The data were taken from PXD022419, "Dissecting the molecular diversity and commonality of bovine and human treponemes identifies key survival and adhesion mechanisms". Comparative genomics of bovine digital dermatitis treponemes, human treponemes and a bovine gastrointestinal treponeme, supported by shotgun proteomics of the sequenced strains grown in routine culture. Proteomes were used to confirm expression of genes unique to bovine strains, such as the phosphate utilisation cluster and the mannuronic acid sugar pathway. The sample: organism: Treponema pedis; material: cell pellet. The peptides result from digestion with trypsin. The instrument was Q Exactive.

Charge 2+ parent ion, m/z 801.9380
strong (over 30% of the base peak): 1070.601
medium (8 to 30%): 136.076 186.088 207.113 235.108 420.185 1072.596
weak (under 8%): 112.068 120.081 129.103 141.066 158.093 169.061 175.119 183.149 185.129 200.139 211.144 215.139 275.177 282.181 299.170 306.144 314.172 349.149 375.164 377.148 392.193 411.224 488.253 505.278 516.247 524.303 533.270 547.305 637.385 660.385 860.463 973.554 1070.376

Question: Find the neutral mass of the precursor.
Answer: Evaluating 2 × (m/z − 1.00728) gives 1601.861 Da.

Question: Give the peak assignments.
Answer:
175.119 y1
547.305 y4
660.385 y5
860.463 y7
973.554 y8
1070.601 y9
235.108 b2
306.144 b3
420.185 b4
533.270 b5
158.093 y1-NH3
516.247 b5-NH3
207.113 a2
392.193 a4
505.278 a5
183.149 internal IP-CO
185.129 internal LA
186.088 internal AN
211.144 internal IP
282.181 internal PLA
299.170 internal ANI
314.172 internal LAE
349.149 internal YAN
411.224 internal PLAE
136.076 immonium Y

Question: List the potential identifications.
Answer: AYANIPLAEILC(+57.02)VR - 99%

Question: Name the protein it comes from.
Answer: Uncharacterized protein (TPE_2325, S6A917, Treponema pedis), residues 235 to 248.

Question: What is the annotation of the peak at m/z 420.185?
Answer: The ion b4 gives the peak at m/z 420.185; it corresponds to the first 4 residues (AYAN), charge 1+.